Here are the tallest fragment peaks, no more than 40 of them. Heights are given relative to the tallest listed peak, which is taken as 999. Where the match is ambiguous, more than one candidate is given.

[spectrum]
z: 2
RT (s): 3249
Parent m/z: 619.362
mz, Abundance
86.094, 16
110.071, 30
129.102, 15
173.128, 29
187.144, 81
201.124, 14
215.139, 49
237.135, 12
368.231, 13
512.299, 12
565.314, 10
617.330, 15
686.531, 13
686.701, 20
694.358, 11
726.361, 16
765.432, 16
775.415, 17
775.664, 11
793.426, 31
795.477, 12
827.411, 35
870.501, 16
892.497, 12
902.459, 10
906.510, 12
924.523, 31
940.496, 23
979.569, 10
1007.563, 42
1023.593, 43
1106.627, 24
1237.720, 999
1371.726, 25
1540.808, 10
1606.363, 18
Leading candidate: TLVEKEGIHVL (prob. 99%)
Calculated monoisotopic mass: 1236.7078 Da; Explained intensity: 78%; Bonds covered: 6 of 10; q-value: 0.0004; Protein: Protein tyrosine phosphatase type IVA 1 (PTP4A1, Q93096); Residues: 56-66; Organism: Homo sapiens; Observed mass: 1236.709 Da; Order taken from the database: T1-L2, K5-I8
Labelled peaks:
  1237.720 p
  187.144 a2
  215.139 b2
  1023.593 y9
  1007.563 b9
  924.523 y8
  110.071 immonium H
  1106.627 b10
  870.501 b8
  368.231 y3
  795.477 y7
  906.510 y8-H2O
  512.299 y9++
  979.569 a9

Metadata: The sample analysed here came from Homo sapiens. Proteolytic digestion was not part of the sample preparation. Tandem mass spectra were obtained on Orbitrap Fusion.